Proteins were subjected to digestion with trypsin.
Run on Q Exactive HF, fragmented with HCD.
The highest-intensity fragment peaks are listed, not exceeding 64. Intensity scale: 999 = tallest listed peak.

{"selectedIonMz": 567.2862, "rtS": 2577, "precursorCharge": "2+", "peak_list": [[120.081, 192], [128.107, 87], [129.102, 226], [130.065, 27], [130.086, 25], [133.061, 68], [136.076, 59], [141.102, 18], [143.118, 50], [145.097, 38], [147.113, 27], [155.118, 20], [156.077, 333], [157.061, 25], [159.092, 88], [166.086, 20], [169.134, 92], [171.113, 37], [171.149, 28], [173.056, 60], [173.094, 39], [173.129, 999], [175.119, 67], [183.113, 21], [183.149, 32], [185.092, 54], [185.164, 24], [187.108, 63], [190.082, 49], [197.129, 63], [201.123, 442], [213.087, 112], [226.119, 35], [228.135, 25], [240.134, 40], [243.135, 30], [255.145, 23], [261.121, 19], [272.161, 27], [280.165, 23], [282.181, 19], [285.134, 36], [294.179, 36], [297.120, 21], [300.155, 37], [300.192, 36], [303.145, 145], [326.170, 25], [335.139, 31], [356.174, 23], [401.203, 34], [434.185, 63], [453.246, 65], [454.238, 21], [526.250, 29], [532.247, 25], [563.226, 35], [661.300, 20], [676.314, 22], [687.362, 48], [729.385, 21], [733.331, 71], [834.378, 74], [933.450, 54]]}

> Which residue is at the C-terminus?
Histidine, H.

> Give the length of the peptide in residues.
Residues: 10.

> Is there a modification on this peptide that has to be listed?
The answer is no.

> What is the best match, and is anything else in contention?
1. TVVTGIEMFH: 99%

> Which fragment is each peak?
F immonium	120.081
int(GI-CO)	143.118
y1	156.077
int(GI)	171.113
a2	173.129
b2-H2O	183.113
b2	201.123
int(IE)	243.135
int(TGI)	272.161
b3-H2O	282.181
y2-H2O	285.134
int(GIE)	300.155
b3	300.192
y2	303.145
int(TGIE)	401.203
y3	434.185
y4	563.226
y5	676.314
y6	733.331
y7	834.378
y8	933.450

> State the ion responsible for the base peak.
The ion a2 accounts for m/z 173.129: the first 2 residues (TV), charge 1+, minus CO.

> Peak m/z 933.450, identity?
It is y8 at m/z 933.450: the last 8 residues (VTGIEMFH), charge 1+.

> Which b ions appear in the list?
b2 and b3.

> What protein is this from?
Elongation factor Tu, mitochondrial (Tufm, Q8BFR5), residues 301 to 310.